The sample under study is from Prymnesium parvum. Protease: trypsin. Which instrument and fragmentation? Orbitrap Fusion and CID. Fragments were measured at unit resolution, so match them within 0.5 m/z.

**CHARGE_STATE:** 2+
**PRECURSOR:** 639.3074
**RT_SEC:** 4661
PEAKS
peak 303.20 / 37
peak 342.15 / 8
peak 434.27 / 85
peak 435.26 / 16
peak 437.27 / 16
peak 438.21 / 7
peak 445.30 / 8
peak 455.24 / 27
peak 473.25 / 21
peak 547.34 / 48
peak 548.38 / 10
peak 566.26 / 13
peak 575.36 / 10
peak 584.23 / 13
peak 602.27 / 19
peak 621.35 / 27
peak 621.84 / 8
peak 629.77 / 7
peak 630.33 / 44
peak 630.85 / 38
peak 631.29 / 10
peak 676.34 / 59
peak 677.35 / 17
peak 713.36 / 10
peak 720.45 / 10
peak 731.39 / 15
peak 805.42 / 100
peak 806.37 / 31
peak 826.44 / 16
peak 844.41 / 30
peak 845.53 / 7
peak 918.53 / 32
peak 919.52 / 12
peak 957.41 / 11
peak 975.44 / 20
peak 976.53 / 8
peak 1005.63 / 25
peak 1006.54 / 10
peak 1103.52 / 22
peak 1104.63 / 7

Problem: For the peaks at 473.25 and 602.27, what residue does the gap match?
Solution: A difference of 129.02 is observed; it matches glutamate (E), residue mass 129.04.

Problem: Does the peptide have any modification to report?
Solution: Modifications to report: none.

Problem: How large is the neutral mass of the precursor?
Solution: It comes to 1276.600 Da, via (m/z − 1.00728) × 2.

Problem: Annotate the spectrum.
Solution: 303.20 y2+, 342.15 b5-H2O+, 434.27 y3+, 435.26 y3+ iso1, 445.30 a6+, 455.24 b6-H2O+, 473.25 b6+, 547.34 y4+, 548.38 y4+ iso1, 566.26 y10-H2O++, 575.36 y10++, 584.23 b7-H2O+, 602.27 b7+, 630.33 parent-H2O++, 676.34 y5+, 677.35 y5+ iso1, 713.36 b8-H2O+, 731.39 b8+, 805.42 y6+, 806.37 y6+ iso1, 826.44 b9-H2O+, 844.41 b9+, 845.53 b9+ iso1, 918.53 y7+, 919.52 y7+ iso1, 957.41 b10-H2O+, 975.44 b10+, 976.53 b10+ iso1, 1005.63 y8+, 1006.54 y8+ iso1, 1103.52 b11+, 1104.63 b11+ iso1

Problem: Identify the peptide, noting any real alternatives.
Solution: AGGSSLEELMQR
Assignment confidence: 0.99
Lower-ranked matches: none found

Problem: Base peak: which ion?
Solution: m/z 805.42 is labelled y6+, which refers to the last 6 residues (EELMQR), charge 1+.

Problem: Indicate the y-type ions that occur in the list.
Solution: y2, y3, y4, y5, y6, y7, y8 and y10.

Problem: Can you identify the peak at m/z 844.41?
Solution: At m/z 844.41: b9+, corresponding to the first 9 residues (AGGSSLEEL), charge 1+.